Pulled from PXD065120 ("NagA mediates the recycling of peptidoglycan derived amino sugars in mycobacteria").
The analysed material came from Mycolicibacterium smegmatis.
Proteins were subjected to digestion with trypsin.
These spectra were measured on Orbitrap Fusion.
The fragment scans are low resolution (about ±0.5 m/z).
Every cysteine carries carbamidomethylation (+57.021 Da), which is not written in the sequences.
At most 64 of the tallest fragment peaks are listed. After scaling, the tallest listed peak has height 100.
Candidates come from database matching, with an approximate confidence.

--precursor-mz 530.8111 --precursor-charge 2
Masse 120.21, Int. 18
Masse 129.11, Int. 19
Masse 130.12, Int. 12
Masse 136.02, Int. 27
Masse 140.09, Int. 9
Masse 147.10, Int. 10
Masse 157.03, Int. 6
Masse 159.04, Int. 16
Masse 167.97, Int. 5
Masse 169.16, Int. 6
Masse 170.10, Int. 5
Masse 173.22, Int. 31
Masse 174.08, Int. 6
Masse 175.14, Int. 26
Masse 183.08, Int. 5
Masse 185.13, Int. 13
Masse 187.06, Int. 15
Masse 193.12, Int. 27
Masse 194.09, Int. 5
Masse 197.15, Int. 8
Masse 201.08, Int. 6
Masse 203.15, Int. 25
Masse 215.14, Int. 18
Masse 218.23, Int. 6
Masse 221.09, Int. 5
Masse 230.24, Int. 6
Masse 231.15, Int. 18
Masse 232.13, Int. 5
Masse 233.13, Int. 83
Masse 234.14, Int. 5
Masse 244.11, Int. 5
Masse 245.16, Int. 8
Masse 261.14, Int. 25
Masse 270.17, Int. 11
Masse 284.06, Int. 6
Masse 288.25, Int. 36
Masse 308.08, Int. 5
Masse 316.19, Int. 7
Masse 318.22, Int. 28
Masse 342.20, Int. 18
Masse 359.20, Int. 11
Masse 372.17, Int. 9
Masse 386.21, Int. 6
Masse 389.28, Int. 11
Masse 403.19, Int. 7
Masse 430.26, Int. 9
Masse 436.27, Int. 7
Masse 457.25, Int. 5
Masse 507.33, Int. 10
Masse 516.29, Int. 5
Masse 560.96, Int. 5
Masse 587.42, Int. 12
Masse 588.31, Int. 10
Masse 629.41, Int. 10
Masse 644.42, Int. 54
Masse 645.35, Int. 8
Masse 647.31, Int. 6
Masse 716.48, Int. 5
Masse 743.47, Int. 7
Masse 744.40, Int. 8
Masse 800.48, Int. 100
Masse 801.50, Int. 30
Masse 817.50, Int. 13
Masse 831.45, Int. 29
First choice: FIGVLTAPSR (0.99)
Modified residues: none
Molecular formula: C49H81N13O13
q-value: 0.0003
Measured neutral mass: 1059.608 Da
Fragment assignments: 175.14 y(1), 359.20 y(3), 430.26 y(4), 644.42 y(6), 743.47 y(7), 372.17 y(7)(2+), 800.48 y(8), 457.25 y(9)(2+), 261.14 b(2), 318.22 b(3), 157.03 y(1)-H2O, 245.16 y(2)-NH3, 342.20 y(3)-NH3, 233.13 a(2), 389.28 a(4), 645.35 y(6)+i, 801.50 y(8)+i